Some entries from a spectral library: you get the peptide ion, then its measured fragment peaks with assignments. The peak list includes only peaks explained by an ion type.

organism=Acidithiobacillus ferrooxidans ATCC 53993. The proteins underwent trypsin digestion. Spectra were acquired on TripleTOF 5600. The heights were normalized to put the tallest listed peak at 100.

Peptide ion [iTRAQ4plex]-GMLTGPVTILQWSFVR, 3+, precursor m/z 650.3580
m/z:120.08; intensity:15; annotation:F immonium / m/z:159.09; intensity:8; annotation:W immonium / m/z:174.13; intensity:7; annotation:a1+ / m/z:202.13; intensity:14; annotation:b1+ / m/z:235.10; intensity:7; annotation:int(SF) / m/z:242.15; intensity:8; annotation:int(LQ) /
m/z:257.16; intensity:7; annotation:y2-NH3+ / m/z:305.17; intensity:20; annotation:a2+ / m/z:333.17; intensity:38; annotation:b2+ / m/z:418.26; intensity:23; annotation:a3+ / m/z:428.25; intensity:9; annotation:b3-H2O+ / m/z:446.25; intensity:42; annotation:b3+ /
m/z:508.28; intensity:23; annotation:y4+ / m/z:529.29; intensity:38; annotation:b4-H2O+ / m/z:547.30; intensity:21; annotation:b4+ / m/z:586.31; intensity:31; annotation:b5-H2O+ / m/z:604.32; intensity:100; annotation:b5+ / m/z:694.37; intensity:47; annotation:y5+ /
m/z:701.38; intensity:11; annotation:b6+ / m/z:800.44; intensity:25; annotation:b7+ / m/z:805.40; intensity:11; annotation:y6-NH3+ / m/z:822.43; intensity:45; annotation:y6+ / m/z:883.48; intensity:29; annotation:b8-H2O+ / m/z:901.48; intensity:16; annotation:b8+ /
m/z:918.49; intensity:6; annotation:y7-NH3+ / m/z:935.50; intensity:46; annotation:y7+ / m/z:996.56; intensity:6; annotation:b9-H2O+ / m/z:1048.60; intensity:13; annotation:y8+ / m/z:1149.64; intensity:15; annotation:y9+
Estimated confidence: 99%

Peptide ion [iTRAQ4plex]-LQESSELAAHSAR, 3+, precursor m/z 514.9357
m/z:235.63; intensity:21; annotation:y4++ / m/z:258.19; intensity:43; annotation:b1+ / m/z:333.19; intensity:76; annotation:y3+ / m/z:386.25; intensity:45; annotation:b2+ / m/z:453.22; intensity:26; annotation:y4-NH3+ / m/z:470.25; intensity:100; annotation:y4+ /
m/z:487.29; intensity:24; annotation:a3+ / m/z:524.25; intensity:19; annotation:y5-NH3+ / m/z:541.28; intensity:98; annotation:y5+ / m/z:584.32; intensity:43; annotation:b4-H2O+ / m/z:602.33; intensity:60; annotation:b4+ / m/z:612.33; intensity:98; annotation:y6+ /
m/z:689.35; intensity:43; annotation:b5+ / m/z:800.40; intensity:63; annotation:b6-H2O+ / m/z:818.39; intensity:93; annotation:b6+
Estimated confidence: 99%

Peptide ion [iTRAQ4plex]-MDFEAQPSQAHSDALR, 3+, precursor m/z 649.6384
m/z:145.11; intensity:43; annotation:whole tag / m/z:175.12; intensity:30; annotation:y1+ / m/z:359.24; intensity:46; annotation:y3+ / m/z:391.18; intensity:55; annotation:b2+ / m/z:510.25; intensity:35; annotation:a3+ / m/z:538.25; intensity:25; annotation:b3+ /
m/z:561.29; intensity:66; annotation:y5+ / m/z:605.30; intensity:32; annotation:y11++ / m/z:667.29; intensity:100; annotation:b4+ / m/z:698.35; intensity:41; annotation:y6+ / m/z:738.33; intensity:90; annotation:b5+ / m/z:1081.55; intensity:65; annotation:y10+
Estimated confidence: 99%